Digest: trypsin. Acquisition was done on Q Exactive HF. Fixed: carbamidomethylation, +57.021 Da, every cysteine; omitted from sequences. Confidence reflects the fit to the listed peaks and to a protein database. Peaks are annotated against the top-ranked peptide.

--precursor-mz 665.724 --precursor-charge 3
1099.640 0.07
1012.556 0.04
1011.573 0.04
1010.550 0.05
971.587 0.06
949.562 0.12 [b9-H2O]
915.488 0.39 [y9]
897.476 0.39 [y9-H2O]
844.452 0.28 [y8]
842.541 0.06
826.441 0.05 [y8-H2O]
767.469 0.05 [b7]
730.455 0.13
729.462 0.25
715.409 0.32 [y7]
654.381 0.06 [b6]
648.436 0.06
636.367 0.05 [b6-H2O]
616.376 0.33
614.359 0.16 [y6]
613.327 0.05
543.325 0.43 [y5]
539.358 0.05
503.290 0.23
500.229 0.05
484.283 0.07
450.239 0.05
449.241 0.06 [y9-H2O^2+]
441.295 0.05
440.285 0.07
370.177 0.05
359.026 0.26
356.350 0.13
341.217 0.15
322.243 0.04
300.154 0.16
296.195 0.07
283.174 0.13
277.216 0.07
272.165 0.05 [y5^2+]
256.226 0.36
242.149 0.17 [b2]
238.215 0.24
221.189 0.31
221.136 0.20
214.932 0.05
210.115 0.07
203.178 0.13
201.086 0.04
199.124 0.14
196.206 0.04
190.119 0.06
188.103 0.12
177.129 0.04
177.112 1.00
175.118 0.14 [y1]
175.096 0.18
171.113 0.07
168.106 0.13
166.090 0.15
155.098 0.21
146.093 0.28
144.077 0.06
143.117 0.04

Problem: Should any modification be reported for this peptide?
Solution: No, none to report.

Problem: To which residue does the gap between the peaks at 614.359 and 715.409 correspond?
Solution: A gap of 101.050 fits threonine (T), residue mass 101.048.

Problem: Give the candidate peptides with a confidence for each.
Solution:
1. QLALEVIVTLAETAPATVR 0.98